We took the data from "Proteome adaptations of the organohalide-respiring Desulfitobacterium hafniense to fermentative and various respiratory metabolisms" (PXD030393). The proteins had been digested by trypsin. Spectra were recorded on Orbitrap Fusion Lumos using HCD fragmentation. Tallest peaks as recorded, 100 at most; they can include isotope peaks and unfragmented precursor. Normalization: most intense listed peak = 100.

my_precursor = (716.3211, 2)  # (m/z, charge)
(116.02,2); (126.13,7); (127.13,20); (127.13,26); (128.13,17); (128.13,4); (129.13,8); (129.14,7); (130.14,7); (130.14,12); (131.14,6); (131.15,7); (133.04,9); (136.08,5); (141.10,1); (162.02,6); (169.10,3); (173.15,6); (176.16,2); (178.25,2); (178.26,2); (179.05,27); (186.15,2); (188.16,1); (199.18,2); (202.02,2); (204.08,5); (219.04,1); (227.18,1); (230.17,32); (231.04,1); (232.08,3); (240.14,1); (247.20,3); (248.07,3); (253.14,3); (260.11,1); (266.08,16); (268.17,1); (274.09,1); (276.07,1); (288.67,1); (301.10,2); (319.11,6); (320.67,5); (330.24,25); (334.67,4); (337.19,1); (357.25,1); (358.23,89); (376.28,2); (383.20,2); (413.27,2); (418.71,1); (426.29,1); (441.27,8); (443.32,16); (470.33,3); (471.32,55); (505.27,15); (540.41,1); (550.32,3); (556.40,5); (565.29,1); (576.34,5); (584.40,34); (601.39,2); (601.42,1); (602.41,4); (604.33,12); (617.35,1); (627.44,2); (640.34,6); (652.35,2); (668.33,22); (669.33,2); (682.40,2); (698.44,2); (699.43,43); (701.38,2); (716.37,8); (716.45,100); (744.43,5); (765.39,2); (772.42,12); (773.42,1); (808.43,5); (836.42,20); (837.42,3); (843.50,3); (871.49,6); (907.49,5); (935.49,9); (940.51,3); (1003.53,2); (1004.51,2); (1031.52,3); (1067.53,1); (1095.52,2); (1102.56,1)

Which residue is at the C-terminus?
Cysteine, i.e. C.

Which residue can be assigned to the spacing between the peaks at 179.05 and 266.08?
Gap: 87.03 | Match: serine (S) | Residue mass: 87.03

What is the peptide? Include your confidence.
[TMT6plex]-QM[Oxidation]YPAVC[Carbamidomethyl]ASC[Carbamidomethyl]
P(correct): 0.99

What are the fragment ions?
* 179.05 = y1
* 266.08 = y2
* 358.23 = b1
* 505.27 = b2
* 668.33 = b3
* 765.39 = b4
* 836.42 = b5
* 935.49 = b6
* 1095.52 = b7
* 248.07 = y2-H2O
* 319.11 = y3-H2O
* 441.27 = b2-CH4SO
* 604.33 = b3-CH4SO
* 701.38 = b4-CH4SO
* 772.42 = b5-CH4SO
* 871.49 = b6-CH4SO
* 1031.52 = b7-CH4SO
* 1102.56 = b8-CH4SO
* 330.24 = a1
* 640.34 = a3
* 808.43 = a5
* 907.49 = a6
* 1067.53 = a7
* 268.17 = int PAV
* 133.04 = immonium C(cam)
* 136.08 = immonium Y
* 230.17 = intact tag
* 126.13 = reporter
* 127.13 = reporter
* 127.13 = reporter
* 128.13 = reporter
* 128.13 = reporter
* 129.13 = reporter
* 129.14 = reporter
* 130.14 = reporter
* 130.14 = reporter
* 131.14 = reporter
* 131.15 = reporter
* 669.33 = b3 iso1
* 773.42 = b5-CH4SO iso1
* 837.42 = b5 iso1

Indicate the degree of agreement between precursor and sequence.
Calculation gives m/z 716.3170, hence an error of +5.7 ppm.

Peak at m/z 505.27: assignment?
The peak at m/z 505.27 is the ion b2, which here means the first 2 residues (QM), charge 1+.